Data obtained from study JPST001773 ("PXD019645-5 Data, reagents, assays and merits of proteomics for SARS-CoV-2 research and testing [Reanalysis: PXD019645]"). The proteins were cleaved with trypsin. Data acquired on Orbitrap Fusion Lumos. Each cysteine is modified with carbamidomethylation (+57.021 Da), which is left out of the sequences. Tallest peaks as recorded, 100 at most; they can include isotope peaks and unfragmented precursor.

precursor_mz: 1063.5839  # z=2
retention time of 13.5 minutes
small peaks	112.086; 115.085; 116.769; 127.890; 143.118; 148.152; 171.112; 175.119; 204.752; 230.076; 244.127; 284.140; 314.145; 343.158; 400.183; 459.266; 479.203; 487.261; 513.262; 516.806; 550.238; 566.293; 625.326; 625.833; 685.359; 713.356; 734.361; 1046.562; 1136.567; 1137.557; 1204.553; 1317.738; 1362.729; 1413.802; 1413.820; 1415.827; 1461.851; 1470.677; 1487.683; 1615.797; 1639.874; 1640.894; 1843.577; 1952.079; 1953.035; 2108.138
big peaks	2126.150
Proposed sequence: GVSSRPEPPSAAILVVYLDR
Confidence: probable
Elemental formula: C95H156N26O29
Monoisotopic mass: 2125.1532 Da
Backbone bonds with an ion: 8 of 19
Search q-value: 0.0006
Neutral mass: 2125.153 Da
Order not shown by the fragments: G1-S3, S4-R5, P6-E7, P8-A12, Y17-D19
Ion assignments: 112.086 (R-NH3 immonium), 175.119 (y1), 244.127 (b3), 459.266 (a5), 487.261 (b5), 566.293 (y4), 625.326 (b13++), 625.833 (b13++ isotope), 685.359 (a7), 713.356 (b7), 1136.567 (b12), 1362.729 (b14), 1413.802 (y13), 1953.035 (y18-NH3), 2126.150 (p)